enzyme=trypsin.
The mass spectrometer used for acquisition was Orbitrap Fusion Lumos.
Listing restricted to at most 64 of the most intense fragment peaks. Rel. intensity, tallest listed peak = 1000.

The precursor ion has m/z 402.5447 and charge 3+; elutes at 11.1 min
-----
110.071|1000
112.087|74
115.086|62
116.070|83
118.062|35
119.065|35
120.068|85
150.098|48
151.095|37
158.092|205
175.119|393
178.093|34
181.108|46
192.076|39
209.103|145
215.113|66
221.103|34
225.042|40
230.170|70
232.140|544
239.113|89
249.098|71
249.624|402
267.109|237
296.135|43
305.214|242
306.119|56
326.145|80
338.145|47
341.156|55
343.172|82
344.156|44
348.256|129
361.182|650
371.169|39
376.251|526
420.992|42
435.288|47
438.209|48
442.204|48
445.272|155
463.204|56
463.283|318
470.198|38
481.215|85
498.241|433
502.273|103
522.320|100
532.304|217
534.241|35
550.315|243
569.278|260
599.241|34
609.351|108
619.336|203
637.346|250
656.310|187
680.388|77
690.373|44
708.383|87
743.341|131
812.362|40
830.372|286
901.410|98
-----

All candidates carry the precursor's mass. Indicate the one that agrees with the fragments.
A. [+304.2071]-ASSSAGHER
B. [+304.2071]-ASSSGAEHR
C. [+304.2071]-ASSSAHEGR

C fits best. b and y ions matched to peaks: 12 for A, 9 for B and 14 for C.

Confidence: very high
Peak assignments:
m/z 110.07: H immonium
m/z 112.09: R-17 immonium
m/z 158.09: y1-17
m/z 175.12: y1
m/z 181.11: internal-AH-28
m/z 209.10: internal-AH
m/z 215.11: y2-17
m/z 232.14: y2
m/z 239.11: internal-HE-28
m/z 249.10: internal-HE-18
m/z 249.62: y4^2
m/z 267.11: internal-HE
m/z 296.14: internal-SAH
m/z 305.21: cleaved tag
m/z 338.15: internal-AHE
m/z 343.17: y3-18
m/z 344.16: y3-17
m/z 348.26: a1
m/z 361.18: y3
m/z 376.25: b1
m/z 435.29: a2
m/z 445.27: b2-18
m/z 463.28: b2
m/z 481.22: y4-17
m/z 498.24: y4
m/z 522.32: a3
m/z 532.30: b3-18
m/z 550.32: b3
m/z 569.28: y5
m/z 609.35: a4
m/z 619.34: b4-18
m/z 637.35: b4
m/z 656.31: y6
m/z 680.39: a5
m/z 690.37: b5-18
m/z 708.38: b5
m/z 743.34: y7
m/z 812.36: y8-18
m/z 830.37: y8